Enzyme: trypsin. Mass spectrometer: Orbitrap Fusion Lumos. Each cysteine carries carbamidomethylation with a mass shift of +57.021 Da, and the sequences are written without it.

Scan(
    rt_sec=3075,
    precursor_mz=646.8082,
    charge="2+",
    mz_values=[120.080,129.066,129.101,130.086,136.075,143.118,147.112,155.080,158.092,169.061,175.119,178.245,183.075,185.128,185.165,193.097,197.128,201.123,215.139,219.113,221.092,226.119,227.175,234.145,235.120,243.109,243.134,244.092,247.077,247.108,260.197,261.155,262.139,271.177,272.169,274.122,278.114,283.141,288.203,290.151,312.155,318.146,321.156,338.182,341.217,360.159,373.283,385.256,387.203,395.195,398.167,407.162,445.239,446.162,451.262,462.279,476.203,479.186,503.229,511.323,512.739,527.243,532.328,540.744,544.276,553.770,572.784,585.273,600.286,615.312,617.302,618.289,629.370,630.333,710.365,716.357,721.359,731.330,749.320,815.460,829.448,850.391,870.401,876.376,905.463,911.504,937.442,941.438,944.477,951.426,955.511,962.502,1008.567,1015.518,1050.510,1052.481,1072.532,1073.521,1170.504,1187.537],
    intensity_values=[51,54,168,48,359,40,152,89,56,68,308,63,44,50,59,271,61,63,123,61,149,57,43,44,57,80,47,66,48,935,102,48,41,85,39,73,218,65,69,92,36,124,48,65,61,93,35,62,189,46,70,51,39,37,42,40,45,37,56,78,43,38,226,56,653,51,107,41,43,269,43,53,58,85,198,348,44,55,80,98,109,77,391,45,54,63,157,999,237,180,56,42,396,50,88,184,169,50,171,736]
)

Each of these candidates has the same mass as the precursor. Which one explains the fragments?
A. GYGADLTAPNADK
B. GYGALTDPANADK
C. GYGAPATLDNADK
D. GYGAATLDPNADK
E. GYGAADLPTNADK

It is A, GYGADLTAPNADK.

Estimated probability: 99%
Fragment ions:
  129.101 y1-H2O
  130.086 y1-NH3
  136.075 immonium Y
  147.112 y1
  193.097 a2
  221.092 b2
  244.092 GAD internal
  262.139 y2
  278.114 b3
  283.141 APN internal
  398.167 PNAD internal
  446.162 b5-H2O
  527.243 y5-NH3
  544.276 y5
  615.312 y6
  618.289 y12++
  716.357 y7
  731.330 b8-H2O
  829.448 y8
  944.477 y9
  1015.518 y10
  1072.532 y11